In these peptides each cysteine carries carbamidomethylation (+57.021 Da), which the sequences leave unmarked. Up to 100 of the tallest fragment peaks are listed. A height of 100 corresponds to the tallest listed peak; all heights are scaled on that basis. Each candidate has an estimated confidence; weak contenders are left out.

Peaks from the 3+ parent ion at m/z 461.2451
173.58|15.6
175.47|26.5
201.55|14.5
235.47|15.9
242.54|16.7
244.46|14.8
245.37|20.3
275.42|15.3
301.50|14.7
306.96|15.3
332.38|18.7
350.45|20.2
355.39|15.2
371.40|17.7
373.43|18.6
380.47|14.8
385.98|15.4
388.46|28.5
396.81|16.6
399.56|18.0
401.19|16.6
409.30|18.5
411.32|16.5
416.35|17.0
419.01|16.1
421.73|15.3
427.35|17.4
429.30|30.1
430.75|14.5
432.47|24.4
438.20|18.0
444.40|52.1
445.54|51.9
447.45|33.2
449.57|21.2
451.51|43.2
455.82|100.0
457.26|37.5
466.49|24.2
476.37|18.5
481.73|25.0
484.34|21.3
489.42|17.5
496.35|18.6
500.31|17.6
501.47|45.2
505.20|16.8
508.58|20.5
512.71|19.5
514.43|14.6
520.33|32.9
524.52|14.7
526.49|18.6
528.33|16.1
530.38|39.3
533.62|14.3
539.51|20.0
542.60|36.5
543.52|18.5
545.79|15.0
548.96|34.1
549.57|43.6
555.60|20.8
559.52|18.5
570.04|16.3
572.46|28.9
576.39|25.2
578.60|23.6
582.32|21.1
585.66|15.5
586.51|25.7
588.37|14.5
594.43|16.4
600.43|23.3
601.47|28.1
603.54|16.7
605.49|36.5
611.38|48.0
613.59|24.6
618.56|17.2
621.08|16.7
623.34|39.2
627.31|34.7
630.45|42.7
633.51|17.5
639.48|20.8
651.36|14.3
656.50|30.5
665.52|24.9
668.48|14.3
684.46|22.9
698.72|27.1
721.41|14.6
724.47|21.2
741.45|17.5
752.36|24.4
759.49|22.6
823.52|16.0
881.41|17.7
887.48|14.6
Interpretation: KDESYEELLKK
ID confidence: 99%
Modifications: none; Formula: C61H100N14O22; Calculated mass: 1380.7137 Da; Bond coverage: 7 of 10; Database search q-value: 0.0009
What each peak is: 275.42 y2, 380.47 y6^2+ or y9^3+, 388.46 y3, 501.47 y4, 570.04 y9^2+, 618.56 b10^2+ or y10-H2O^2+, 623.34 b5, 627.31 y10^2+, 630.45 y5, 752.36 b6, 759.49 y6, 881.41 b7

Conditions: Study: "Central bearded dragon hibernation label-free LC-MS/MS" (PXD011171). Taxonomy: Pogona vitticeps. The proteins were cleaved with trypsin. Instrument: Orbitrap Fusion Lumos. The fragment scans are low resolution (about ±0.5 m/z).